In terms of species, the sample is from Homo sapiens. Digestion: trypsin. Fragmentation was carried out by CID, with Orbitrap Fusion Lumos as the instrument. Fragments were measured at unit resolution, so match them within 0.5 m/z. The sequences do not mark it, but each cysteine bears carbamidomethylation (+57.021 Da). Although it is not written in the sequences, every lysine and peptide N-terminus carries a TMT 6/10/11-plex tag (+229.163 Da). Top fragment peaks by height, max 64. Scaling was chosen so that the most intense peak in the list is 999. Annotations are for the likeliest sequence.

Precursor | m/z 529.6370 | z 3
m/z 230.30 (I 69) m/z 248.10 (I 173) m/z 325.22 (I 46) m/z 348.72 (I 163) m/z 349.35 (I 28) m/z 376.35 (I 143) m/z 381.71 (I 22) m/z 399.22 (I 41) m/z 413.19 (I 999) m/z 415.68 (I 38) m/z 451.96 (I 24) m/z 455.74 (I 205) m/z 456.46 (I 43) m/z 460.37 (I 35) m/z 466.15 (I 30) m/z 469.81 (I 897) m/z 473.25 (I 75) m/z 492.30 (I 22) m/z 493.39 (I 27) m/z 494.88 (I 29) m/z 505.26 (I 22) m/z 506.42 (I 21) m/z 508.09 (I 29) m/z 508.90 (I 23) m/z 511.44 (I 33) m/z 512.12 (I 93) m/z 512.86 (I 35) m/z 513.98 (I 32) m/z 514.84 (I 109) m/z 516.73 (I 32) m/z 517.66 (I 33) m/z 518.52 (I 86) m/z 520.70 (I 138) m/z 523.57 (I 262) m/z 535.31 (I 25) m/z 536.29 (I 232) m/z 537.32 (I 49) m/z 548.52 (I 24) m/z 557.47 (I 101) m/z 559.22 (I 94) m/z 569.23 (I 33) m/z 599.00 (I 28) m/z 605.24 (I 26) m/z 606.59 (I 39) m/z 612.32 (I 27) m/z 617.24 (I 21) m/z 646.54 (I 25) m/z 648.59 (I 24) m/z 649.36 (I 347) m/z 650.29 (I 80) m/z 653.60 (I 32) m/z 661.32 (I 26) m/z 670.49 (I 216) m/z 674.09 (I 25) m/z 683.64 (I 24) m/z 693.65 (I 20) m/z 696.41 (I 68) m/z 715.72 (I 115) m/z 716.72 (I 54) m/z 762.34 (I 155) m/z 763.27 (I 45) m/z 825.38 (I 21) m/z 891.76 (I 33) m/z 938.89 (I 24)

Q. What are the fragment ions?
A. y1 at 376.35 | y3 at 649.36 | y4 at 762.34 | y4++ at 381.71 | y5++ at 455.74 | y6++ at 512.86 | b5 at 825.38 | b5++ at 413.19 | b6++ at 469.81 | a3 at 535.31 | p-H2O+++ at 523.57 | y3 M+1 at 650.29 | y4 M+1 at 763.27

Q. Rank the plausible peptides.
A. {"LYGDFLSWK": 0.98}